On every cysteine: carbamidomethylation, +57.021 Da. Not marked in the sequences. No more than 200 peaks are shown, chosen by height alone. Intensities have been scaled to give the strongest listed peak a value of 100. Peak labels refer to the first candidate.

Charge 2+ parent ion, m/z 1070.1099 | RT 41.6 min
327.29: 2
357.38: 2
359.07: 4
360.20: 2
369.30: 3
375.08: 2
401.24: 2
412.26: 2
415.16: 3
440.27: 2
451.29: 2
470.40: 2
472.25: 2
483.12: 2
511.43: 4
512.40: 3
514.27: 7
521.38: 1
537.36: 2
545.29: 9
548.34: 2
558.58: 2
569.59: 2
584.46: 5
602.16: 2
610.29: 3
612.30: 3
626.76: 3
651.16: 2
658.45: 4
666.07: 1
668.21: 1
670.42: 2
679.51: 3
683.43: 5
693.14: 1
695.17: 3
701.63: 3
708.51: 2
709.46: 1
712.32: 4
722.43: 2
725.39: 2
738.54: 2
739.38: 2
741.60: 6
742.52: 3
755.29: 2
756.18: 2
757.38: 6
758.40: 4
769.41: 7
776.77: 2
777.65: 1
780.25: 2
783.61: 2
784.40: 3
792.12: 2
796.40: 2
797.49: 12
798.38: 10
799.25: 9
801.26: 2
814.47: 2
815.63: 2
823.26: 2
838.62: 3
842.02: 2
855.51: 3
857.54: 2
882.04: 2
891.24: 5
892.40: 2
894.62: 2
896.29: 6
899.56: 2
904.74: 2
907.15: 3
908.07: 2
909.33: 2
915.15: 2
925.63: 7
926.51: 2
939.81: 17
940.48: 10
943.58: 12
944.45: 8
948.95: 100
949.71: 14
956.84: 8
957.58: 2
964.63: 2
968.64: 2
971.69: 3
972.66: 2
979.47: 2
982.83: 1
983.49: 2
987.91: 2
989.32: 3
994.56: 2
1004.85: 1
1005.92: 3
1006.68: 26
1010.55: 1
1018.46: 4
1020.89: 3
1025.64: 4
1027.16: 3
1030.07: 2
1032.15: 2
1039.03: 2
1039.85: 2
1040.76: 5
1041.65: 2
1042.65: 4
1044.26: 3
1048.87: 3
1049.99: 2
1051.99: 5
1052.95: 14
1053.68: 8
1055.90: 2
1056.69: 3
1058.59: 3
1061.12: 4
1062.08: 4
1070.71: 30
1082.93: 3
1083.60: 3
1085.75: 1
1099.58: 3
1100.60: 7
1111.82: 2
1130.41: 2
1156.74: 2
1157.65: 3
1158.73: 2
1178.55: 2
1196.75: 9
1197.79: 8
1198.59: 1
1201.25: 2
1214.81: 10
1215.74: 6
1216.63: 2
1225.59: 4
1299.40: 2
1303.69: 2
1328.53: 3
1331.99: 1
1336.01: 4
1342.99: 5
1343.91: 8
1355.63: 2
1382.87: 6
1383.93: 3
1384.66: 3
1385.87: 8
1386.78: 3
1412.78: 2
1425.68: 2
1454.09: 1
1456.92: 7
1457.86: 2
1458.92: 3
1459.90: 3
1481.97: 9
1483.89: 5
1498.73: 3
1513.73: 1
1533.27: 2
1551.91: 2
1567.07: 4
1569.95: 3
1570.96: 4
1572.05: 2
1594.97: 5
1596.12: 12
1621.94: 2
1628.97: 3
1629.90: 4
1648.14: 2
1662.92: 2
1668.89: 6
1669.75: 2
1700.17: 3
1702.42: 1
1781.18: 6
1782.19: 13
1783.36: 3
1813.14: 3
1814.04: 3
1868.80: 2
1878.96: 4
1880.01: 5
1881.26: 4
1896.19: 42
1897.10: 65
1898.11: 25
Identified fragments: 545.29 y5, 658.45 y6 +L, 757.38 y7 +V, 943.58 y9 +GE, 1056.69 y10 +I, 1157.65 y11 +T, 1214.81 y12 +G, 1628.97 y16, 1813.14 y18 +IA, 956.84 y19 2+ +V, 511.43 b5, 797.49 b8 +GND, 1083.60 b11 +KGT, 1196.75 b12 +I, 1382.87 b14 +GE, 1481.97 b15 +V, 1594.97 b16 +L, 1781.18 b18 +SV, 1896.19 b19 +D, 948.95 b19 2+, 964.63 b10-H2O, 939.81 b19-H2O 2+, 944.45 y9 isotope, 1158.73 y11 isotope, 1215.74 y12 isotope, 1383.93 b14 isotope, 1814.04 y18 isotope
Peptide candidates:
1. VKVIAGNDKGTIGEVLSVDPK (98%)
Modifications: none
Formula: C94H163N25O31
Calculated monoisotopic mass: 2138.1947 Da
Mass error: +4.9 ppm
Explained intensity: 30%
Bond coverage: 13 of 20
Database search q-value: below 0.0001
From protein: Large ribosomal subunit protein uL24 (rplX, U1F7Y2)
Protein positions: 12-32
Protein's organism: Cutibacterium granulosum

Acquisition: The sample is from Cutibacterium granulosum DSM 20700. The peptides come from proteins digested with trypsin. For these measurements the instrument was Orbitrap Fusion Lumos and fragmentation was done by CID. Expect fragment mass errors of up to 0.5 m/z.